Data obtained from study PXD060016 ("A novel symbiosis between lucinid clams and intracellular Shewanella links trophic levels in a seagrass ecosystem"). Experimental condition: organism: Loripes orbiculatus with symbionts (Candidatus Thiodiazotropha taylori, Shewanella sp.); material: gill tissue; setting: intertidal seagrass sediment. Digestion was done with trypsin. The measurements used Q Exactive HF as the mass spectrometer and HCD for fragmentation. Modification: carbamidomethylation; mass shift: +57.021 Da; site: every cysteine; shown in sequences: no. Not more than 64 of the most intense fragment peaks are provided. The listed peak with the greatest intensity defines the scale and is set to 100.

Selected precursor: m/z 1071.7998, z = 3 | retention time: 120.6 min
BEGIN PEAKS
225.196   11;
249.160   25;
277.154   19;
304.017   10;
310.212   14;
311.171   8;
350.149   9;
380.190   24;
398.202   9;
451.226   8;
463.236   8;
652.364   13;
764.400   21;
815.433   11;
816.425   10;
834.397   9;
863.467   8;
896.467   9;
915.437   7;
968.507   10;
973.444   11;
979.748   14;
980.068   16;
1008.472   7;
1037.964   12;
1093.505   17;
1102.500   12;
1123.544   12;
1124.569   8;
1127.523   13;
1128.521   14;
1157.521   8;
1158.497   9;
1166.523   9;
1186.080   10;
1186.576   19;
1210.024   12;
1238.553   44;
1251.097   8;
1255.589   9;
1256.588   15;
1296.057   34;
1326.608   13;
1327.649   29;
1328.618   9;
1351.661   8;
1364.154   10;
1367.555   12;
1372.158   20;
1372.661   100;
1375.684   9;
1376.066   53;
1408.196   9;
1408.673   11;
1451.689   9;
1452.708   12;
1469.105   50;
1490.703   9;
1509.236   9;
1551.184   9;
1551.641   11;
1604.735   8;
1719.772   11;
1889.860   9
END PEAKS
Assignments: 764.400 y7+, 863.467 y8+, 1123.544 y10+, 834.397 y14++, 973.444 y16++, 1037.964 y17++, 1102.500 y18++, 1166.523 y19++, 1210.024 y20++, 1238.553 y21++, 1296.057 y22++, 1376.066 y23++, 1469.105 y24++, 979.748 y24+++, 277.154 b2+, 463.236 b3+, 1157.521 y19-H2O++, 1367.555 y23-NH3++, 249.160 a2+
Interpretation: IYWCDGSQQ[Deamidated]EYDRLCDEMVNGGTFIR
Reliability: leaning, 75%
Alternative assignments: IYWCDGSQ[Deamidated]QEYDRLCDEMVNGGTFIR - doubtful, 20%
The site of the modification is ambiguous.
Measured neutral mass: 3212.378 Da